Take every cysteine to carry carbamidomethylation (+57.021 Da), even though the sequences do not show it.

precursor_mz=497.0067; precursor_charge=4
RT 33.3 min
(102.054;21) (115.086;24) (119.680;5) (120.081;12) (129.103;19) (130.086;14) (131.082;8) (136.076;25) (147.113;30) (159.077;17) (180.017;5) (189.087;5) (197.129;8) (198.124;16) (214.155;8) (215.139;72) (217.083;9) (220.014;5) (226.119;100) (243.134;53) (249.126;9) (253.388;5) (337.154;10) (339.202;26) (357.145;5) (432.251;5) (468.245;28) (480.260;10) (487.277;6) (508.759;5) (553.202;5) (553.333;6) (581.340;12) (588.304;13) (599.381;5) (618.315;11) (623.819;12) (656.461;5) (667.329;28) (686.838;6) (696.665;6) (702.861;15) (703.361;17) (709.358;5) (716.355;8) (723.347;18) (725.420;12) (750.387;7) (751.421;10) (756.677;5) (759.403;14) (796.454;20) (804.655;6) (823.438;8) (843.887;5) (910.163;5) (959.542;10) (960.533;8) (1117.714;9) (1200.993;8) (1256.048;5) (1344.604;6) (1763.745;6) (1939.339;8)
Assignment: LEPQIASASEYAHRGLDK
P(correct): 0.99
Mods: none; Precursor mass error: -1.9 ppm; Protein's organism: Homo sapiens
Assigned peaks:
ion	m/z
a2	215.14
b2	243.13
y1	147.11
b4	468.25
y12++	667.33
Y immonium	136.08
y7	796.45
y1-H2O	129.10
y13++ iso1	703.36
y13++	702.86
y14++	759.40
y1-NH3	130.09
y10++	588.30
b5	581.34
y11++	623.82
y6	725.42
y8++	480.26
y15++	823.44
y14-H2O++	750.39
y4	432.25

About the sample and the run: Sample: Homo sapiens. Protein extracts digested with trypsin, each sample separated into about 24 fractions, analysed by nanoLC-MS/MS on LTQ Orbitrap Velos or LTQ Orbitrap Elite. Protein cleavage by trypsin. Frag. method: HCD.